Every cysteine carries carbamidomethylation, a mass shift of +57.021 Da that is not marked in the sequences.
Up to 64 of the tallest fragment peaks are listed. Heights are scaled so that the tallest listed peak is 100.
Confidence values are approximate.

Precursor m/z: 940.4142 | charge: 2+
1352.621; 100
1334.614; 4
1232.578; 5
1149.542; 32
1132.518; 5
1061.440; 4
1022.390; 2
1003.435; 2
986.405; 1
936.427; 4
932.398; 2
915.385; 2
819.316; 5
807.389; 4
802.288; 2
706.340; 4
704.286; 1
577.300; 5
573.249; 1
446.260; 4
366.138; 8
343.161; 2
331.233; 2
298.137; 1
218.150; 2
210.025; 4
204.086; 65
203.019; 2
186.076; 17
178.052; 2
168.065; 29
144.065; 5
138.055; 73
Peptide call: VN(HexNAc2Hex2)ETEMDIAK [good, 90%]
Molecular formula: C75H126N14O39S; Error: +5.9 ppm; Matched intensity: 93%; Bond coverage: 8 of 9; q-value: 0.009; Protein: Protein CREG1 (CREG1, O75629); Position in protein: 159-168; Measured neutral mass: 1878.814 Da
Matched peaks:
1352.621; 100 "Y1"
1334.614; 4 "unknown"
1232.578; 5 "unknown"
1149.542; 32 "Y0"
1132.518; 5 "unknown"
1061.440; 4 "unknown"
1022.390; 2 "unknown"
1003.435; 2 "b9"
986.405; 1 "b9-17"
936.427; 4 "y8"
932.398; 2 "b8"
915.385; 2 "b8-17"
819.316; 5 "b7"
807.389; 4 "y7"
802.288; 2 "b7-17"
706.340; 4 "y6"
704.286; 1 "b6"
577.300; 5 "y5"
573.249; 1 "b5"
446.260; 4 "y4"
366.138; 8 "oxonium HexHexNAc"
343.161; 2 "b3"
331.233; 2 "y3"
298.137; 1 "unknown"
218.150; 2 "y2"
210.025; 4 "unknown"
204.086; 65 "oxonium HexNAc"
203.019; 2 "unknown"
186.076; 17 "oxonium HexNAc-H2O"
178.052; 2 "unknown"
168.065; 29 "oxonium HexNAc-2H2O"
144.065; 5 "oxonium HexNAc fragment"
138.055; 73 "oxonium HexNAc fragment"

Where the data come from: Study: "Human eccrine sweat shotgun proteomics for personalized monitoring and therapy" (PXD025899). Sample organism: Homo sapiens. The sample: material: eccrine sweat; clinical group: healthy. Protease for the digest: trypsin. The peptides were measured on Q Exactive Plus. The peak lists were processed by MaxQuant, which moves fragments of known charge to their 1+ m/z.